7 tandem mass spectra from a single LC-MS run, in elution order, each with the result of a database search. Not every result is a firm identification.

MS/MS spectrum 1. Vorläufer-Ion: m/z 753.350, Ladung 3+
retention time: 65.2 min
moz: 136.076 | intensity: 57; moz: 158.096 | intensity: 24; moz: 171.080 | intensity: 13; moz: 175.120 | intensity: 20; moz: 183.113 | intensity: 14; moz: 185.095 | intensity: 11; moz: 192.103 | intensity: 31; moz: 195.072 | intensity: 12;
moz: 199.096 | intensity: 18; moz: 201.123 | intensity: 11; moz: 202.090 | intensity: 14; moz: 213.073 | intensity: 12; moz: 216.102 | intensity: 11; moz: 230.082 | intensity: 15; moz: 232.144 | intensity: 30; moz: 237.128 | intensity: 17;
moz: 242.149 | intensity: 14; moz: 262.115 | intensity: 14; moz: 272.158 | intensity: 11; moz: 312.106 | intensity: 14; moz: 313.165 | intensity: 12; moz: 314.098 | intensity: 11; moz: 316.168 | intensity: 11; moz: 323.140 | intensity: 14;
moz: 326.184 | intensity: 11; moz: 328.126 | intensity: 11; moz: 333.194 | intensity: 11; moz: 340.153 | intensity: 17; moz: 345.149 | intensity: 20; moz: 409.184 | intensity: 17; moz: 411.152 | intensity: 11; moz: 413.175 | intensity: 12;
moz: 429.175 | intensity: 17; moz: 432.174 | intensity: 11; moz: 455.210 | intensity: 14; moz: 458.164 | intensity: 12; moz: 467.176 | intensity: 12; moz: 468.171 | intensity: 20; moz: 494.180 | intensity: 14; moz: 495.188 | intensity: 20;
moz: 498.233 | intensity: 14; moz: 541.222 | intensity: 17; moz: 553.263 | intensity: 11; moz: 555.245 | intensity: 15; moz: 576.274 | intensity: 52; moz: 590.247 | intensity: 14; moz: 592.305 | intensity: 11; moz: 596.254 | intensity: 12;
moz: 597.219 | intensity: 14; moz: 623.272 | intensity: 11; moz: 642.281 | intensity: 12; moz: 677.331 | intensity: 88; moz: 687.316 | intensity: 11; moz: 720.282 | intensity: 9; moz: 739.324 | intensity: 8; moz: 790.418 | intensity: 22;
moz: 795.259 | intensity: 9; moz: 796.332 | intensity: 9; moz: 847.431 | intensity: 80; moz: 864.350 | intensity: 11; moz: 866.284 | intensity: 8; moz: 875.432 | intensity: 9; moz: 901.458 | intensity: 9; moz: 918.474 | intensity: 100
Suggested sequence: YTDNFNGSVNDIAGITNETGR, probability 90%
Mods: none; Explained intensity: 45%; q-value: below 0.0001
What each peak is: 136.076 imm Y, 158.096 y(1)-NH3, 175.120 y(1), 232.144 y(2), 237.128 a(2), 316.168 y(3)-NH3, 333.194 y(3), 494.180 b(4), 576.274 y(5), 677.331 y(6), 790.418 y(7), 847.431 y(8), 901.458 y(9)-NH3, 918.474 y(9)

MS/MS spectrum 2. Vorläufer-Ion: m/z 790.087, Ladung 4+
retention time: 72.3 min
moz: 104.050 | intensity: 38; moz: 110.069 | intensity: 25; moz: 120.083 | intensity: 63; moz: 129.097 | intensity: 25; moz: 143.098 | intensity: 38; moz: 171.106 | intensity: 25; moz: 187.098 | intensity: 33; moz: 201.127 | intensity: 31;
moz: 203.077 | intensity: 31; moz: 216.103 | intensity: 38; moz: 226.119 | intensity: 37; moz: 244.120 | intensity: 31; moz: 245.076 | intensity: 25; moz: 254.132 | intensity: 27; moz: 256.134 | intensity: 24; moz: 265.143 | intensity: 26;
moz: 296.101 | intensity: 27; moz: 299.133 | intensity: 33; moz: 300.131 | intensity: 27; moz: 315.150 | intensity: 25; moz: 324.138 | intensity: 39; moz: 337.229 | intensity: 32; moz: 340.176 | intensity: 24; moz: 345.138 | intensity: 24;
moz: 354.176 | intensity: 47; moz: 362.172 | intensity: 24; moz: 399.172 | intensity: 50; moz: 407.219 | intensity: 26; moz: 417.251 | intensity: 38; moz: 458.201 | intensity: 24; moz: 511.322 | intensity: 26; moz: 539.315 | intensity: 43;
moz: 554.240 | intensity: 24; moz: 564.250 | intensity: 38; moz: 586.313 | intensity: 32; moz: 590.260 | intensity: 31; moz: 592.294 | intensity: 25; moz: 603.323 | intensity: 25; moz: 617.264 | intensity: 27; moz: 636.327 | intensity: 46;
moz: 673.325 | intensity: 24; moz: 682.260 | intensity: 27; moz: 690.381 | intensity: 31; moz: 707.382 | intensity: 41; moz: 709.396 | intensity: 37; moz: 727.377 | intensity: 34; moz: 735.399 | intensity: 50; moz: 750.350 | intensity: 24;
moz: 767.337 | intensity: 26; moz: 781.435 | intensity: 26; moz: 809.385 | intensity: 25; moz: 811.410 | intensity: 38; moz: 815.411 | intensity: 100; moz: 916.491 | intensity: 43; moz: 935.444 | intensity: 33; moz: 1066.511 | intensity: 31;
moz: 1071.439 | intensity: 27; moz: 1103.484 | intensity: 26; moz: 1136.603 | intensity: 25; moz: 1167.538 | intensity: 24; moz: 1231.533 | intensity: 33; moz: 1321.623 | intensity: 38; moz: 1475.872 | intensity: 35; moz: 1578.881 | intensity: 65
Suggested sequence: TNMDEFAMGSSTENSAYGPTHNPWDLER, probability 60%
What each peak is: 104.050 imm M, 110.069 imm H, 120.083 imm F, 417.251 y(3), 815.411 y(6), 1066.511 y(8), 1167.538 y(9), 1321.623 y(11)

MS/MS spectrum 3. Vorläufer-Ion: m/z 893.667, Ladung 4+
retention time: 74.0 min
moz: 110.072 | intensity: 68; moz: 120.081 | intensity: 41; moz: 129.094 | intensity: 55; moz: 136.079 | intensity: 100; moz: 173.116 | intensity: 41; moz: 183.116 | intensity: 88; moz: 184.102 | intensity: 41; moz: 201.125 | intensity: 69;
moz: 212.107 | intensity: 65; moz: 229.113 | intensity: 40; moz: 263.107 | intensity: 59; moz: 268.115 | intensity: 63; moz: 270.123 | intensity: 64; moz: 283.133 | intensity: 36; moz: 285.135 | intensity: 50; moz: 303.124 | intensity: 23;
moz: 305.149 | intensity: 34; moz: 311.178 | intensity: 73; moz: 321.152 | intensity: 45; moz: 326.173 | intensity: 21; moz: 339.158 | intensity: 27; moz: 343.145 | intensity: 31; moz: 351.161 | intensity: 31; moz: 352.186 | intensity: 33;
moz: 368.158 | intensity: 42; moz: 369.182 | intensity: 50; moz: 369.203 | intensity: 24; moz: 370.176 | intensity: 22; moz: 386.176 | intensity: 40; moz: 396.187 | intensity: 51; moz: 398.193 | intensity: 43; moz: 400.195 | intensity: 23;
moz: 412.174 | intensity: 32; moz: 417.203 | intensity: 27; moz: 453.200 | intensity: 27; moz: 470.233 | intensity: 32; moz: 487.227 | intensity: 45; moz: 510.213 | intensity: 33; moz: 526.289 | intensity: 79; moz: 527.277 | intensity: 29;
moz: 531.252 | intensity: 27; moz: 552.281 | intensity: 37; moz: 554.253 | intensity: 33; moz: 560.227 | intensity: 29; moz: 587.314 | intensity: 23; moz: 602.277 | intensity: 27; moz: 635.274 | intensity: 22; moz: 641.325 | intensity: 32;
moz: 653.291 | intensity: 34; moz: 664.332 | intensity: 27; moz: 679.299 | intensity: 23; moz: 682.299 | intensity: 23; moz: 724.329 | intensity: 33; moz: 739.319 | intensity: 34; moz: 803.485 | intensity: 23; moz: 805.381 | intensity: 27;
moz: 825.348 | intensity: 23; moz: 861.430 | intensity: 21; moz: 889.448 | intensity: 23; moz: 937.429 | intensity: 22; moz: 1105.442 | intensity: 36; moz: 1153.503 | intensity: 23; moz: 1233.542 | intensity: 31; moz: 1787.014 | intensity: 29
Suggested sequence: EVGAGYFDQIATTVDPNSSTTALKGSTEEGQFHN, probability 60%
What each peak is: 110.072 imm H, 120.081 imm F, 201.125 a(2), 270.123 y(2), 396.187 b(5)-H2O, 602.277 y(5), 724.329 b(7), 1105.442 y(10), 1233.542 y(11)

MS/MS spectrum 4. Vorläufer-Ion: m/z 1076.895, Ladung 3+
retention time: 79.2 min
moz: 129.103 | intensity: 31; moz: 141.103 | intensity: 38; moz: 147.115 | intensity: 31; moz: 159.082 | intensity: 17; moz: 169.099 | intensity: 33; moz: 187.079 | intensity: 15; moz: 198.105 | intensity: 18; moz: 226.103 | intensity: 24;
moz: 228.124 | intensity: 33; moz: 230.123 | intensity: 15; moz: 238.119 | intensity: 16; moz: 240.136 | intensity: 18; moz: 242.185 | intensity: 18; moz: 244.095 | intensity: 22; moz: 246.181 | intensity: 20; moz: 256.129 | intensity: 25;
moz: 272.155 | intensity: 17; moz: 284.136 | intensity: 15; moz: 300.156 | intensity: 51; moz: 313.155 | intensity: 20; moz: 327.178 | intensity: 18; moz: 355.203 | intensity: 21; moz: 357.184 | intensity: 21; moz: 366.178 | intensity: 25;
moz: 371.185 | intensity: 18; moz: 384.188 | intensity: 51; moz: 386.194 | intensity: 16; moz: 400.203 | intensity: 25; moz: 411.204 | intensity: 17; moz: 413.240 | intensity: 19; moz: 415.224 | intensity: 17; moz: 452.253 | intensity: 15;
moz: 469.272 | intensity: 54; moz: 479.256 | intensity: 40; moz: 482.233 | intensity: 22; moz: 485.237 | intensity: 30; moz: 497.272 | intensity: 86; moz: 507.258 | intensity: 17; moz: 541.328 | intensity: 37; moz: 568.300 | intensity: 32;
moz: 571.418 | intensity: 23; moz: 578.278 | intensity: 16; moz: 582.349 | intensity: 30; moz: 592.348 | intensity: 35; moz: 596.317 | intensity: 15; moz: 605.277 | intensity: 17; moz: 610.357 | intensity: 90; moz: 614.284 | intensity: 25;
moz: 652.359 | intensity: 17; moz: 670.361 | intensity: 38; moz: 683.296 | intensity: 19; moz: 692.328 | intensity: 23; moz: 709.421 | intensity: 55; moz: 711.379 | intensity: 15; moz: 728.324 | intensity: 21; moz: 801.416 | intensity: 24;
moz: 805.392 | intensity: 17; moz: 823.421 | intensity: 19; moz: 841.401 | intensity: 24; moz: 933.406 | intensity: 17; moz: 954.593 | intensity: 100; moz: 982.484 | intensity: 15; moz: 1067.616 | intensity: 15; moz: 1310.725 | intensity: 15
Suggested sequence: ADLLKEMESSTGTAPASTGAENLPAGSALLVVK, probability 90%
Mods: none; Explained intensity: 35%; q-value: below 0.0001
What each peak is: 129.103 y(1)-H2O, 147.115 y(1), 238.119 internal PAS-H2O, 240.136 internal APA, 246.181 y(2), 256.129 internal PAS, 272.155 a(3), 300.156 b(3), 327.178 b(6)-NH3 2+, 384.188 internal PAGSA, 413.240 b(4), 485.237 internal PASTGA, 497.272 internal PAGSAL, 541.328 b(5), 571.418 y(5), 652.359 b(6)-H2O, 801.416 b(7), 954.593 y(10)

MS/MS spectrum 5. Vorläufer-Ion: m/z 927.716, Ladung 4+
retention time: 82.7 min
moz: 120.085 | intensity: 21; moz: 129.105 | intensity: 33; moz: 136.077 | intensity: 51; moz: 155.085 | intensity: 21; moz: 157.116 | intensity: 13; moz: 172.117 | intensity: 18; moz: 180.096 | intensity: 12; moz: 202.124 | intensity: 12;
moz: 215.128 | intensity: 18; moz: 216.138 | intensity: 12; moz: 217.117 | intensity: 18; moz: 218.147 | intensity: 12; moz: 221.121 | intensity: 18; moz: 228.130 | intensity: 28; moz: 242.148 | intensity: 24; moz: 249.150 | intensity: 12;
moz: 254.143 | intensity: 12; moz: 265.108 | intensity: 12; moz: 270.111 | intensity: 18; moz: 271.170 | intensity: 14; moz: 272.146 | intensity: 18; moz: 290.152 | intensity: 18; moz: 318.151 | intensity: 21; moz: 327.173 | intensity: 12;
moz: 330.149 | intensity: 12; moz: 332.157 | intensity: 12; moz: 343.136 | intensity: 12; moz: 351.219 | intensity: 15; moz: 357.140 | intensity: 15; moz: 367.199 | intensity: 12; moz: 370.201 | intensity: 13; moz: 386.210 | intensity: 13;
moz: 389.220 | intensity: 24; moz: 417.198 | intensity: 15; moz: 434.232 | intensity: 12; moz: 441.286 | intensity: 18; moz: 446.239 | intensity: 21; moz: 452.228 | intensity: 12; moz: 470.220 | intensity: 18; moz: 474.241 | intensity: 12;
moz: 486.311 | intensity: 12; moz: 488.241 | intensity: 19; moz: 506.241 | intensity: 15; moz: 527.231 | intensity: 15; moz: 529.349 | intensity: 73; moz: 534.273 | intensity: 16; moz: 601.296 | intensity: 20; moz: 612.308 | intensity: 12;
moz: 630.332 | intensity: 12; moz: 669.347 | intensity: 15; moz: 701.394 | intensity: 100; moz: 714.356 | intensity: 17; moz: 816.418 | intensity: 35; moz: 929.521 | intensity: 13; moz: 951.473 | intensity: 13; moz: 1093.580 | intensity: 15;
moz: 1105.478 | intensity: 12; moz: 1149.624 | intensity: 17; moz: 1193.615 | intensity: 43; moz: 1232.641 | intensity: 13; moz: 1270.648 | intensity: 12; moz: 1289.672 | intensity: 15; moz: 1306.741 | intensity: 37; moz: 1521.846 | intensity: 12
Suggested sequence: MLSETGLITFDPGYVSTGSTESKITYIDGDAGILR, probability 60%
What each peak is: 136.077 imm Y, 270.111 internal DPG, 441.286 y(4)-NH3, 529.349 y(5), 701.394 y(7), 714.356 b(7)-H2O, 816.418 y(8), 929.521 y(9), 1093.580 b(10), 1193.615 y(11), 1289.672 y(12)-NH3, 1521.846 y(14)

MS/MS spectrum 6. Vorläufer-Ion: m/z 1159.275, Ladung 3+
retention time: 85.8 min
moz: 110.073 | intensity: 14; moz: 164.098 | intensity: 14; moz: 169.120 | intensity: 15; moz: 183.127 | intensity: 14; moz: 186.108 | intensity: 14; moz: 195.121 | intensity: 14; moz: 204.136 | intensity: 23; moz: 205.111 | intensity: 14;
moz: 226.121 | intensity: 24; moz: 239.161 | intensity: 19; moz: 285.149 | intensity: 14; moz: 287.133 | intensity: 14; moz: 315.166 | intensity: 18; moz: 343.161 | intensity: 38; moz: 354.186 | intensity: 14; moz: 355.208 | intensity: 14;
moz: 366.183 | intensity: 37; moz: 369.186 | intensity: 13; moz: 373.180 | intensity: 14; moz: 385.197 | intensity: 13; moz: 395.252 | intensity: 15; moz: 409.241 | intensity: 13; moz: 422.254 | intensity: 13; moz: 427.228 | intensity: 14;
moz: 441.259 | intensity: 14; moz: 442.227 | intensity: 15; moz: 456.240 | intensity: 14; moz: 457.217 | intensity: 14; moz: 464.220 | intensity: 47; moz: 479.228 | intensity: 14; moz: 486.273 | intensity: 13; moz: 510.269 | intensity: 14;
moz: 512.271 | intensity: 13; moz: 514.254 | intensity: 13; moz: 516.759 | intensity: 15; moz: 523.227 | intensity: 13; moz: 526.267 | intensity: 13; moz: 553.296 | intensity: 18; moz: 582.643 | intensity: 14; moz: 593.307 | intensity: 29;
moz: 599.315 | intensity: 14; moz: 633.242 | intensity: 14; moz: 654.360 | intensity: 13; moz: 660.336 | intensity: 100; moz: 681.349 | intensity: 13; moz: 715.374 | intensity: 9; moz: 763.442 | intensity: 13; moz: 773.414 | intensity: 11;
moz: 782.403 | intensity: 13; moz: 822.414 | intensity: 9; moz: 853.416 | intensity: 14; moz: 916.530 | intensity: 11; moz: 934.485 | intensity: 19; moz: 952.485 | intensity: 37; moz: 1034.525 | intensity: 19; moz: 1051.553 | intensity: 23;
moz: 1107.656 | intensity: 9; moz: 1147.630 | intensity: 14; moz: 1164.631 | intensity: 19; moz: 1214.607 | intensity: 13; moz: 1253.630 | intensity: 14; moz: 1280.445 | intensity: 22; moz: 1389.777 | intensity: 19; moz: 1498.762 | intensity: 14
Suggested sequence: THTGIGNTVAVISDGTAVLGLGDIGPQASLPVMEGK, probability 90%
Mods: none; Explained intensity: 37%; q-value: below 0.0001
What each peak is: 110.073 imm H, 204.136 y(2), 287.133 internal QAS, 315.166 y(3)-H2O, 343.161 internal GLGD, 464.220 y(4), 510.269 b(5), 660.336 y(6), 773.414 y(7), 934.485 b(10)-H2O, 952.485 b(10), 1034.525 b(11)-NH3, 1051.553 b(11), 1147.630 b(12)-NH3, 1164.631 b(12), 1498.762 y(15)

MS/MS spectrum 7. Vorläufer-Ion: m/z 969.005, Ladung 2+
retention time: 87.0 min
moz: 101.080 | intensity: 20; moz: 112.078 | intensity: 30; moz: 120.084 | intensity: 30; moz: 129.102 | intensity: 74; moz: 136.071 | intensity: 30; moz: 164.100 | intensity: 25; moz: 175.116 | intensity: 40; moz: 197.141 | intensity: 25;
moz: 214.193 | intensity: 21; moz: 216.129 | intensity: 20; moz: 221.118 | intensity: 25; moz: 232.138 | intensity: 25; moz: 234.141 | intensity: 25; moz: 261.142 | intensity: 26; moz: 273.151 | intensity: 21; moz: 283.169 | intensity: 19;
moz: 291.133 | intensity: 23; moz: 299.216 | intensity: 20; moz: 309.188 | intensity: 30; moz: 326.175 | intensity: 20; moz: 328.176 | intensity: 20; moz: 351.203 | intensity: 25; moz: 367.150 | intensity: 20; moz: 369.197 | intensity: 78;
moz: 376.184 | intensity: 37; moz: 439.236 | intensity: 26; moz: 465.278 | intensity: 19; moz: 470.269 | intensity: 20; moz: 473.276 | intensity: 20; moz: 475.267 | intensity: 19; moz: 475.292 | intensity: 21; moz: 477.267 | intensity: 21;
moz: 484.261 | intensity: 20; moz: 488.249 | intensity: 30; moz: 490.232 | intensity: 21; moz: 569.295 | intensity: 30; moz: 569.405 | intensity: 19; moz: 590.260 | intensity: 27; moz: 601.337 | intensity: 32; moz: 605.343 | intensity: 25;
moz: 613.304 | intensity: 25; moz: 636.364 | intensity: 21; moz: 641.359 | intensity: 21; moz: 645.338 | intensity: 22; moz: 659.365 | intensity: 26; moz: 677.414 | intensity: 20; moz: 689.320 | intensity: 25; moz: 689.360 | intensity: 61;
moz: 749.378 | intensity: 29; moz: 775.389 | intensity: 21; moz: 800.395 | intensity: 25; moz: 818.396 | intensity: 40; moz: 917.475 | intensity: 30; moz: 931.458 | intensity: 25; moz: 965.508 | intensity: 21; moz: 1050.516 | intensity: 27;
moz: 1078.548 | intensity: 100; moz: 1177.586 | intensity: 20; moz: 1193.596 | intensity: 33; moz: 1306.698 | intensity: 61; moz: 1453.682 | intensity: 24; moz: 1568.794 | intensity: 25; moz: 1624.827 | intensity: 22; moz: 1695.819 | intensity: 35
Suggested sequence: KIAGNFLDFLESEVAAGR, probability 99%
Mods: none; Explained intensity: 28%; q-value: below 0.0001
What each peak is: 120.084 imm F, 175.116 y(1), 214.193 a(2), 232.138 y(2), 376.184 internal FLD, 473.276 y(5), 689.360 y(7), 775.389 y(14)-H2O 2+, 800.395 y(8)-H2O, 818.396 y(8), 1078.548 y(10), 1193.596 y(11), 1624.827 y(15), 1695.819 y(16)

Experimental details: The specimen is from Corynebacterium glutamicum ATCC 13032. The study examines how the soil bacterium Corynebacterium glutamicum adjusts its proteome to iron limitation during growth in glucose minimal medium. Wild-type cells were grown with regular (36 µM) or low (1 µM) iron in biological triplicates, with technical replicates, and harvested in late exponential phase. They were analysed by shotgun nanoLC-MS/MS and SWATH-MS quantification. Conditions of this sample: strain: ATCC 13032; genotype: wild type; material: cells; medium: glucose minimal medium; time: late exponential phase; treatment: regular iron; dose: 36 µM iron. Proteins were subjected to digestion with trypsin. MS/MS acquired on TripleTOF 6600.